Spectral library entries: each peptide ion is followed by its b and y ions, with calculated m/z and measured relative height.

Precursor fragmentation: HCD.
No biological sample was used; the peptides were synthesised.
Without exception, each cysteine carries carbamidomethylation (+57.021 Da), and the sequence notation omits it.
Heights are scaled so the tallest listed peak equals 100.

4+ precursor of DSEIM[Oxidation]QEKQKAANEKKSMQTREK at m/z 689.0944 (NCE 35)
- mass_to_charge=147.1128, intensity=7.0, annotation=y(1)
- mass_to_charge=203.0663, intensity=38.0, annotation=b(2)
- mass_to_charge=276.1554, intensity=3.0, annotation=y(2)
- mass_to_charge=332.1089, intensity=52.0, annotation=b(3)
- mass_to_charge=432.2565, intensity=5.0, annotation=y(3)
- mass_to_charge=440.2213, intensity=7.0, annotation=y(7)(2+)
- mass_to_charge=445.1929, intensity=11.0, annotation=b(4)
- mass_to_charge=497.2366, intensity=4.0, annotation=b(13)(3+)
- mass_to_charge=504.2688, intensity=22.0, annotation=y(8)(2+)
- mass_to_charge=507.5998, intensity=3.0, annotation=y(13)(3+)
- mass_to_charge=533.3042, intensity=13.0, annotation=y(4)
- mass_to_charge=550.2982, intensity=3.0, annotation=y(14)(3+)
- mass_to_charge=568.3162, intensity=26.0, annotation=y(9)(2+)
- mass_to_charge=617.2926, intensity=4.0, annotation=b(10)(2+)
- mass_to_charge=625.6474, intensity=3.0, annotation=b(16)(3+)
- mass_to_charge=632.8375, intensity=5.0, annotation=y(10)(2+)
- mass_to_charge=635.6827, intensity=8.0, annotation=y(16)(3+)
- mass_to_charge=652.8112, intensity=8.0, annotation=b(11)(2+)
- mass_to_charge=661.3628, intensity=26.0, annotation=y(5)
- mass_to_charge=678.6968, intensity=5.0, annotation=y(17)(3+)
- mass_to_charge=689.8590, intensity=27.0, annotation=y(11)(2+)
- mass_to_charge=721.3831, intensity=7.0, annotation=y(18)(3+)
- mass_to_charge=725.3776, intensity=36.0, annotation=y(12)(2+)
- mass_to_charge=760.8961, intensity=52.0, annotation=y(13)(2+)
- mass_to_charge=770.3948, intensity=47.0, annotation=y(19)(3+)
- mass_to_charge=792.4033, intensity=31.0, annotation=y(6)
- mass_to_charge=808.0895, intensity=22.0, annotation=y(20)(3+)
- mass_to_charge=824.9436, intensity=24.0, annotation=y(14)(2+)
- mass_to_charge=851.1038, intensity=12.0, annotation=y(21)(3+)
- mass_to_charge=879.4353, intensity=100.0, annotation=y(7)
- mass_to_charge=888.9729, intensity=16.0, annotation=y(15)(2+)
- mass_to_charge=953.0204, intensity=11.0, annotation=y(16)(2+)
- mass_to_charge=1007.5302, intensity=42.0, annotation=y(8)
- mass_to_charge=1017.5417, intensity=13.0, annotation=y(17)(2+)
- mass_to_charge=1135.6252, intensity=8.0, annotation=y(9)

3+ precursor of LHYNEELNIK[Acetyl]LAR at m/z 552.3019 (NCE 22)
- mass_to_charge=175.1190, intensity=11.0, annotation=y(1)
- mass_to_charge=246.1561, intensity=25.0, annotation=y(2)
- mass_to_charge=251.1503, intensity=5.0, annotation=b(2)
- mass_to_charge=265.1765, intensity=13.0, annotation=y(4)(2+)
- mass_to_charge=321.7185, intensity=28.0, annotation=y(5)(2+)
- mass_to_charge=329.1532, intensity=2.0, annotation=b(5)(2+)
- mass_to_charge=359.2401, intensity=47.0, annotation=y(3)
- mass_to_charge=378.7400, intensity=27.0, annotation=y(6)(2+)
- mass_to_charge=393.6745, intensity=19.0, annotation=b(6)(2+)
- mass_to_charge=414.2136, intensity=1.0, annotation=b(3)
- mass_to_charge=435.2820, intensity=12.0, annotation=y(7)(2+)
- mass_to_charge=450.2165, intensity=17.0, annotation=b(7)(2+)
- mass_to_charge=507.2380, intensity=22.0, annotation=b(8)(2+)
- mass_to_charge=528.2565, intensity=4.0, annotation=b(4)
- mass_to_charge=529.3456, intensity=100.0, annotation=y(4)
- mass_to_charge=563.7800, intensity=16.0, annotation=b(9)(2+)
- mass_to_charge=642.4297, intensity=45.0, annotation=y(5)
- mass_to_charge=648.8328, intensity=17.0, annotation=b(10)(2+)
- mass_to_charge=657.2991, intensity=14.0, annotation=b(5)
- mass_to_charge=702.8777, intensity=1.0, annotation=y(11)(2+)
- mass_to_charge=705.3748, intensity=7.0, annotation=b(11)(2+)
- mass_to_charge=756.4727, intensity=56.0, annotation=y(6)
- mass_to_charge=786.3417, intensity=68.0, annotation=b(6)
- mass_to_charge=869.5567, intensity=8.0, annotation=y(7)
- mass_to_charge=899.4258, intensity=34.0, annotation=b(7)
- mass_to_charge=1013.4687, intensity=48.0, annotation=b(8)
- mass_to_charge=1126.5527, intensity=20.0, annotation=b(9)
- mass_to_charge=1296.6583, intensity=1.0, annotation=b(10)

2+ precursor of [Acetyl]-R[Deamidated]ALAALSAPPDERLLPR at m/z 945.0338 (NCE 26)
- mass_to_charge=175.1190, intensity=2.0, annotation=y(1)
- mass_to_charge=271.1401, intensity=4.0, annotation=b(2)
- mass_to_charge=272.1717, intensity=15.0, annotation=y(2)
- mass_to_charge=384.2242, intensity=12.0, annotation=b(3)
- mass_to_charge=385.2558, intensity=3.0, annotation=y(3)
- mass_to_charge=455.2613, intensity=20.0, annotation=b(4)
- mass_to_charge=526.2984, intensity=44.0, annotation=b(5)
- mass_to_charge=546.8116, intensity=16.0, annotation=y(9)(2+)
- mass_to_charge=582.3302, intensity=4.0, annotation=y(10)(2+)
- mass_to_charge=625.8462, intensity=3.0, annotation=y(11)(2+)
- mass_to_charge=639.3824, intensity=38.0, annotation=b(6)
- mass_to_charge=654.4410, intensity=14.0, annotation=y(5)
- mass_to_charge=682.3882, intensity=3.0, annotation=y(12)(2+)
- mass_to_charge=726.4145, intensity=6.0, annotation=b(7)
- mass_to_charge=783.4835, intensity=100.0, annotation=y(6)
- mass_to_charge=797.4516, intensity=7.0, annotation=b(8)
- mass_to_charge=809.9674, intensity=3.0, annotation=y(15)(2+)
- mass_to_charge=845.4860, intensity=9.0, annotation=y(16)(2+)
- mass_to_charge=894.5043, intensity=3.0, annotation=b(9)
- mass_to_charge=1092.6160, intensity=26.0, annotation=y(9)
- mass_to_charge=1163.6531, intensity=2.0, annotation=y(10)
- mass_to_charge=1250.6852, intensity=4.0, annotation=y(11)
- mass_to_charge=1617.8959, intensity=9.0, annotation=b(15)
- mass_to_charge=1618.9275, intensity=3.0, annotation=y(15)